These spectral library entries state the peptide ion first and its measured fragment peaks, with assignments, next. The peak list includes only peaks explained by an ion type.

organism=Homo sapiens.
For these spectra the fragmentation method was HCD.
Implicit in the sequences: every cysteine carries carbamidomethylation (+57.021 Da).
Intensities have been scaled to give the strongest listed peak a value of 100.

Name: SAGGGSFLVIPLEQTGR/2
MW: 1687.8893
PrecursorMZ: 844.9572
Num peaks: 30
101.072 10 immonium Q
102.056 5 immonium E
120.081 28 immonium F
131.082 5 a2
159.077 4 b2
175.119 5 y1
233.165 4 int(FL-CO)
261.160 4 int(FL)
292.129 5 int(GSF)
312.131 4 b5-H2O
330.140 4 b5
333.190 7 y3
348.192 4 int(SFL)
399.162 7 b6-H2O
405.213 4 int(GSFL)
417.172 3 b6
461.246 6 y4
546.231 12 b7-H2O
564.238 5 b7
590.291 4 y5
649.329 4 a8
659.315 12 b8-H2O
677.326 8 b8
758.377 10 b9-H2O
776.396 11 b9
800.426 100 y7
913.512 51 y8
1012.580 40 y9
1125.665 26 y10
1272.733 14 y11
Confidence: 0.99